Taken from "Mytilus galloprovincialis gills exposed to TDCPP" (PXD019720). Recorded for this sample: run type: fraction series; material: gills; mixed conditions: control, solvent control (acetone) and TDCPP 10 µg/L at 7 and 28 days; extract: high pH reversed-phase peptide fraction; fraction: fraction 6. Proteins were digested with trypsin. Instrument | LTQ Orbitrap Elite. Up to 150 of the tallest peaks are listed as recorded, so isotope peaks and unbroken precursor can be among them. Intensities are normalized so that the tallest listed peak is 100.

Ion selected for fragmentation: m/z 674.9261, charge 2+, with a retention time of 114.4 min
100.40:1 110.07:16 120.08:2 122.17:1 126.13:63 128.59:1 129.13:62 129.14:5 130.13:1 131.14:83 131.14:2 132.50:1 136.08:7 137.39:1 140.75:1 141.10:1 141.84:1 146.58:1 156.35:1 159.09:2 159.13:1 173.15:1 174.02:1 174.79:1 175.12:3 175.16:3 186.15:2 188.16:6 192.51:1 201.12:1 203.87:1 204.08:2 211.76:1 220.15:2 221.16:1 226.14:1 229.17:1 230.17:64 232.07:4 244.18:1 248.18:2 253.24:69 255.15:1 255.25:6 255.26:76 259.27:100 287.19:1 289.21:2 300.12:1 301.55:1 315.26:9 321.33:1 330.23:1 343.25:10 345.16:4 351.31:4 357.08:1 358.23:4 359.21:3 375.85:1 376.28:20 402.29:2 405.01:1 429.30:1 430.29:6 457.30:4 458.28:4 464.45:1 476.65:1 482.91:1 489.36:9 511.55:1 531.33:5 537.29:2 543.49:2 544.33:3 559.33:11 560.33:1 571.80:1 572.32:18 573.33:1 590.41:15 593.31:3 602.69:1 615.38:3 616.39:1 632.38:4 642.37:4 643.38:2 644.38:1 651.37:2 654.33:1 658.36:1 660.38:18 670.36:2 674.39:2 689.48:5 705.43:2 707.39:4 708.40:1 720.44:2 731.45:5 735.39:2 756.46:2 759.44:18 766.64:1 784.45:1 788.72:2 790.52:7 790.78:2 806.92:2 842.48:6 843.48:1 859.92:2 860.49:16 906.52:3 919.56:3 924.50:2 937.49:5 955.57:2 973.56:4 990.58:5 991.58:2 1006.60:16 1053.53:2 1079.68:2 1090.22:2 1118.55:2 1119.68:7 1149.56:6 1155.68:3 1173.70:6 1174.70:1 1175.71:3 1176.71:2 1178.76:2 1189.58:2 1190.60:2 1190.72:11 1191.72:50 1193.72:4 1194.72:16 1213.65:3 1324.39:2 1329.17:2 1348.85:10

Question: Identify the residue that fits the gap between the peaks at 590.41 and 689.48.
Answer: The separation is 99.07, consistent with valine (V) at residue mass 99.07.

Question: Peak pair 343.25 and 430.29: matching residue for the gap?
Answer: They sit 87.04 apart, and that matches serine (S) (residue mass 87.03).

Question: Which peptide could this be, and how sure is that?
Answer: (+229.16)-LSETVTLK(+229.16)
Probability: 99%

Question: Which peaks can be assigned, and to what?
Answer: 376.28 y1, 489.36 y2, 590.41 y3, 689.48 y4, 790.52 y5, 919.56 y6, 1006.60 y7, 343.25 b1, 430.29 b2, 559.33 b3, 660.38 b4, 759.44 b5, 860.49 b6, 642.37 b4-H2O, 842.48 b6-H2O, 955.57 b7-H2O, 315.26 a1, 402.29 a2, 531.33 a3, 632.38 a4, 731.45 a5, 1348.85 parent, 230.17 cleaved tag, 126.13 reporter, 129.13 reporter, 129.14 reporter, 130.13 reporter, 131.14 reporter, 131.14 reporter, 560.33 b3 isotope, 643.38 b4-H2O isotope, 644.38 b4-H2O 2nd isotope, 843.48 b6-H2O isotope

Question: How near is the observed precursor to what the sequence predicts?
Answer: The theoretical value, m/z 674.9262, yields a relative error of -0.2 ppm.

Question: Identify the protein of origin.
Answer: Uncharacterized protein (MGAL_10B001404, A0A8B6CWY0), residues 164 to 171.